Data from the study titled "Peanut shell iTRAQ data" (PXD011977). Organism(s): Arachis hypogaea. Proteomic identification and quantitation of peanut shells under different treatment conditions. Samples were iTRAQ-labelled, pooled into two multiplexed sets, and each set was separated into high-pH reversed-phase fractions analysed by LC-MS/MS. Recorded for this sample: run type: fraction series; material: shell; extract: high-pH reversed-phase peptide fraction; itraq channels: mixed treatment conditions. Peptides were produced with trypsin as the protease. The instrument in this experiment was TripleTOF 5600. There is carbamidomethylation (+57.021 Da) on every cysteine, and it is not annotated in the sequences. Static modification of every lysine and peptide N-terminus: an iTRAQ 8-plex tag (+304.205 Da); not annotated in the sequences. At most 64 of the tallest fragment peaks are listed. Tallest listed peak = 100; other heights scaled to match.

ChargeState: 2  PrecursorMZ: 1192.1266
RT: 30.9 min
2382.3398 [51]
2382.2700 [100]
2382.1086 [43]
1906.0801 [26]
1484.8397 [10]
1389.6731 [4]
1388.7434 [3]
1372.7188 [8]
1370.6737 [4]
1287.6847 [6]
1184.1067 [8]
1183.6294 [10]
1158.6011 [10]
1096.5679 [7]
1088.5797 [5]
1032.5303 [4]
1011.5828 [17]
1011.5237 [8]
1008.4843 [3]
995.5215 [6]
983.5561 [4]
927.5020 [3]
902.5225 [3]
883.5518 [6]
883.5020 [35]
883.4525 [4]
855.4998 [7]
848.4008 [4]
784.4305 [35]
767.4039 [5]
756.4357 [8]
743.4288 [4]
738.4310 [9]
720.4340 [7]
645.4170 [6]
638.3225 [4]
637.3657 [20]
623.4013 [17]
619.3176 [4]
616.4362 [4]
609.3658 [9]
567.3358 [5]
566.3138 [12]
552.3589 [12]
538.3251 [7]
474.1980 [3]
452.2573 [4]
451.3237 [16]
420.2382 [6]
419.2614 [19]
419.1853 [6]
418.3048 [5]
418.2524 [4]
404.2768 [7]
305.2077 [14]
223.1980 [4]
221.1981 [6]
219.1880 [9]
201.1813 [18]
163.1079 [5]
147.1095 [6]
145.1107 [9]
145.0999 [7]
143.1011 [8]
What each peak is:
y(1): 451.3237
y(2): 552.3589
y(3): 623.4013
y(4): 738.4310
y(6): 995.5215
y(7): 1096.5679
b(1): 419.2614
b(2): 566.3138
b(3): 637.3657
b(4): 784.4305
b(5): 883.5020
b(8): 1287.6847
b(4)-NH3: 767.4039
a(2): 538.3251
a(3): 609.3658
a(4): 756.4357
a(5): 855.4998
p-NH3(2+): 1183.6294
Sequence: NFAFVQFETQEDATK
ID confidence: 0.99
Molecular formula: C94[13C]14H163N25[15N]2O33 | Calculated mass: 2382.2317 Da | Explained intensity: 33% | Cleavages seen: 11 of 14 | Order not fixed by the main ion series: Q6-E8, Q10-E11